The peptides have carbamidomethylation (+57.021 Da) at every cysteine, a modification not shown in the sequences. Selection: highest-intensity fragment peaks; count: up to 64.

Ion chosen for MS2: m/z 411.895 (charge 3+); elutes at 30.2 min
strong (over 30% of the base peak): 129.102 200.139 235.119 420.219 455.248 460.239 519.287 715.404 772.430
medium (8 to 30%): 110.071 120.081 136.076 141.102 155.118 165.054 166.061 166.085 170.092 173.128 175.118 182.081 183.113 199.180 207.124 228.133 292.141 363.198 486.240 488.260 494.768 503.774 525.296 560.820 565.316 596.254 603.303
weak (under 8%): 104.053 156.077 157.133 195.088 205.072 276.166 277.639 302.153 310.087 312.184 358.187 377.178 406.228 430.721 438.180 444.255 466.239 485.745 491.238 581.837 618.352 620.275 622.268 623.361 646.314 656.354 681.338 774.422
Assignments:
200.139  a2
420.219  y4
772.430  y8
235.119  int PH
455.248  y9++
519.287  y5
715.404  y7
110.071  imm. H
494.768  y10-H2O++
503.774  y10++
488.260  int PHGPV
228.133  b2
207.124  int PH-CO
175.118  y1
292.141  int PHG
363.198  y3
195.088  int HG
276.166  y2
618.352  y6
Interpretation: NIPHGPVVGSTR, secure
Mods: none | Chemical formula: C53H88N18O16 | Theoretical neutral mass: 1232.6626 Da | Observed mass: 1232.663 Da | Cleavage: one end was not made by the enzyme

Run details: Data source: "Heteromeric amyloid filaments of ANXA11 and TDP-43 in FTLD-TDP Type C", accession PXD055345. The specimen is from Homo sapiens. Peptides were generated by digestion with chymotrypsin. Measured on Q Exactive Plus (HCD).